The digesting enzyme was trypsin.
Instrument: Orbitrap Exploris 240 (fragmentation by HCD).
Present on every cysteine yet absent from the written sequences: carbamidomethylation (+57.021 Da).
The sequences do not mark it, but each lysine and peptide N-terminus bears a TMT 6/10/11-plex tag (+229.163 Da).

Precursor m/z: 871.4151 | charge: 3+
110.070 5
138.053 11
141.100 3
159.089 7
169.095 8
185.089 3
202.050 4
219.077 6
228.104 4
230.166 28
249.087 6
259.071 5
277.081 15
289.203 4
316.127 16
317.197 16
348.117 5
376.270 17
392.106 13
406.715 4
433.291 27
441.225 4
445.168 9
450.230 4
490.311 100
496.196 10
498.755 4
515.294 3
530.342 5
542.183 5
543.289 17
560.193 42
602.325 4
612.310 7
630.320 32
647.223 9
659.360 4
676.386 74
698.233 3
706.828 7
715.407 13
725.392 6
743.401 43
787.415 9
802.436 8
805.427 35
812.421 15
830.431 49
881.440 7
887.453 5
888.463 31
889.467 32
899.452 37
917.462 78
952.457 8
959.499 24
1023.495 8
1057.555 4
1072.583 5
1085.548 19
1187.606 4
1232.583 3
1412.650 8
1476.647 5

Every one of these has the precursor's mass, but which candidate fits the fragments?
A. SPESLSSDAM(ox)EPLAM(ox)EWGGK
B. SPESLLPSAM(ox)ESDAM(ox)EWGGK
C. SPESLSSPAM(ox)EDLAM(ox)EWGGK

Best fit: C
Matched b and y ions by option: 13 for A, 10 for B and 15 for C.

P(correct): 99%
Peaks accounted for: int(PA-CO) 141.100; imm(W) 159.089; int(PA) 169.095; int(SP) 185.089; int(AM(ox)) 219.077; cleaved tag 230.166; int(M(ox)E-CO) 249.087; int(M(ox)E-H2O) 259.071; int(M(ox)E) 277.081; a1 289.203; int(PAM(ox)) 316.127; b1 317.197; int(AM(ox)E) 348.117; y1 376.270; int(M(ox)ED) 392.106; y2 433.291; int(PAM(ox)E) 445.168; y3 490.311; a3 515.294; b3 543.289; int(PAM(ox)ED) 560.193; a4 602.325; b4-H2O 612.310; b4 630.320; y4-NH3 659.360; y4 676.386; a5 715.407; b5-H2O 725.392; b5 743.401; y5-H2O 787.415; a6 802.436; y5 805.427; b6-H2O 812.421; b6 830.431; y6-CH4SO 888.463; a7 889.467; b7-H2O 899.452; b7 917.462; y6 952.457; y7-CH4SO 959.499; y7 1023.495; a9 1057.555; y8-CH4SO 1072.583; b9 1085.548; y9-CH4SO 1187.606; b10 1232.583; b12-CH4SO 1412.650; b12 1476.647